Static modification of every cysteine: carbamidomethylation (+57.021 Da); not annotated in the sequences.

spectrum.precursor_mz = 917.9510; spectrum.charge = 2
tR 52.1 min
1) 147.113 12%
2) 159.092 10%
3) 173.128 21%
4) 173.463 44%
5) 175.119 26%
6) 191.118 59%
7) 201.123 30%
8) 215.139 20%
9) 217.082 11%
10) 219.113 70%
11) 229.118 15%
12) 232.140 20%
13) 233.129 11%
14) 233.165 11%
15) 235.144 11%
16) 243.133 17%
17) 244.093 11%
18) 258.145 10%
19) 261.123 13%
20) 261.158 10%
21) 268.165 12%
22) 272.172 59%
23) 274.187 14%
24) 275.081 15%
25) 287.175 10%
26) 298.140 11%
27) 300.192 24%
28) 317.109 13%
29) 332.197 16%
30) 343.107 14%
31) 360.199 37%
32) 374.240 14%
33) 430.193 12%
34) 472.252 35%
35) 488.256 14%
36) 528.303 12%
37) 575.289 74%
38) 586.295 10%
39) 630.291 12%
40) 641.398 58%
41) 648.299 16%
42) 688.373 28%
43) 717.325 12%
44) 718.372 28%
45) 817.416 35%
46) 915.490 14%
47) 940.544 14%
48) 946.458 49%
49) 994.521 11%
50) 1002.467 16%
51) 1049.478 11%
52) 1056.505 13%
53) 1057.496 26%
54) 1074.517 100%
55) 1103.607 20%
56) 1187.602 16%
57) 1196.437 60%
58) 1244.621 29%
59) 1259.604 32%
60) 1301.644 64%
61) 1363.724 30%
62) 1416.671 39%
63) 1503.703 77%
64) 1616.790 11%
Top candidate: AFISDGGIQEEISQGAGR
Assignment confidence: secure
Monoisotopic mass: 1833.8857 Da
Error: +0.9 ppm
Intensity explained: 58%
Bond coverage: 15 of 17
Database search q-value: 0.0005
Order not shown by the fragments: A1-F2, G15-A16
Assignments:
1) 147.113 12% (unknown)
2) 159.092 10% (unknown)
3) 173.128 21% (int. IS-CO)
4) 173.463 44% (unknown)
5) 175.119 26% (y1)
6) 191.118 59% (a2)
7) 201.123 30% (int. IS)
8) 215.139 20% (int. EI-CO)
9) 217.082 11% (unknown)
10) 219.113 70% (b2)
11) 229.118 15% (unknown)
12) 232.140 20% (y2)
13) 233.129 11% (unknown)
14) 233.165 11% (int. FI-CO)
15) 235.144 11% (unknown)
16) 243.133 17% (int. EI)
17) 244.093 11% (unknown)
18) 258.145 10% (unknown)
19) 261.123 13% (unknown)
20) 261.158 10% (int. FI)
21) 268.165 12% (unknown)
22) 272.172 59% (unknown)
23) 274.187 14% (unknown)
24) 275.081 15% (unknown)
25) 287.175 10% (unknown)
26) 298.140 11% (unknown)
27) 300.192 24% (unknown)
28) 317.109 13% (int. SDGG)
29) 332.197 16% (b3)
30) 343.107 14% (unknown)
31) 360.199 37% (y4)
32) 374.240 14% (unknown)
33) 430.193 12% (unknown)
34) 472.252 35% (unknown)
35) 488.256 14% (y5)
36) 528.303 12% (unknown)
37) 575.289 74% (y6)
38) 586.295 10% (unknown)
39) 630.291 12% (b7-H2O)
40) 641.398 58% (unknown)
41) 648.299 16% (b7)
42) 688.373 28% (y7)
43) 717.325 12% (unknown)
44) 718.372 28% (unknown)
45) 817.416 35% (y8)
46) 915.490 14% (unknown)
47) 940.544 14% (unknown)
48) 946.458 49% (y9)
49) 994.521 11% (unknown)
50) 1002.467 16% (unknown)
51) 1049.478 11% (unknown)
52) 1056.505 13% (y10-H2O)
53) 1057.496 26% (y10-NH3)
54) 1074.517 100% (y10)
55) 1103.607 20% (unknown)
56) 1187.602 16% (y11)
57) 1196.437 60% (unknown)
58) 1244.621 29% (y12)
59) 1259.604 32% (unknown)
60) 1301.644 64% (y13)
61) 1363.724 30% (unknown)
62) 1416.671 39% (y14)
63) 1503.703 77% (y15)
64) 1616.790 11% (y16)

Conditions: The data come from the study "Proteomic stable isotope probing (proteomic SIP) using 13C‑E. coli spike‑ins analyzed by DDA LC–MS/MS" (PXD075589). The sample: organism: mouse gut microbiome with Escherichia coli spike-in; material: feces peptides spiked with E. coli peptides; treatment: 13C-labeled E. coli peptide spike-in; dose: 2 atom% 13C. Proteins were subjected to digestion with trypsin. Mass spectrometer Orbitrap Fusion, fragmentation HCD.